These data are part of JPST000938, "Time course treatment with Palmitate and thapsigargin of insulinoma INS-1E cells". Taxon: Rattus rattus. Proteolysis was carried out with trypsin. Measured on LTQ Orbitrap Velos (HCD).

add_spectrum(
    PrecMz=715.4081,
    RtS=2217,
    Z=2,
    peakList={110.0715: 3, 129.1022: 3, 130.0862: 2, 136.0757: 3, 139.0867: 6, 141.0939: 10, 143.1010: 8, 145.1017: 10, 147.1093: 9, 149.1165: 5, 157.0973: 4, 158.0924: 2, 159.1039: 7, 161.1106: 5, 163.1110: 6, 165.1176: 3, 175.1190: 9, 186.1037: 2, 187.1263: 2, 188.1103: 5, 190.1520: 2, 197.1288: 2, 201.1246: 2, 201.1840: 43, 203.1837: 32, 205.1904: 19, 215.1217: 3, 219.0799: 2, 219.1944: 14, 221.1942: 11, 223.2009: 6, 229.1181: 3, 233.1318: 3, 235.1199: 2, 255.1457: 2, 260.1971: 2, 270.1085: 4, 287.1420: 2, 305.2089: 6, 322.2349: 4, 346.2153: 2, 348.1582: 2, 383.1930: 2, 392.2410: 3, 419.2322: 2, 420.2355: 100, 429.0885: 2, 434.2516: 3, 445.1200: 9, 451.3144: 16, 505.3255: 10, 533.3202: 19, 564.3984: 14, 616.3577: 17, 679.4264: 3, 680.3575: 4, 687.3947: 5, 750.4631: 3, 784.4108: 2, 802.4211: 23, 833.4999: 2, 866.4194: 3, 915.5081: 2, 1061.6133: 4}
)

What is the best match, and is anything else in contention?
[iTRAQ8plex]-DLM[Oxidation]ADLK[iTRAQ8plex]
ID confidence: 0.99

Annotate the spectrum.
305.2089 [tag ion], 392.2410 [a1], 420.2355 [b1], 451.3144 [y1], 505.3255 [a2], 533.3202 [b2], 564.3984 [y2], 616.3577 [b3-CH4SO], 679.4264 [y3], 680.3575 [b3], 687.3947 [b4-CH4SO], 750.4631 [y4], 802.4211 [b5-CH4SO], 833.4999 [y5-CH4SO], 866.4194 [b5], 915.5081 [b6-CH4SO]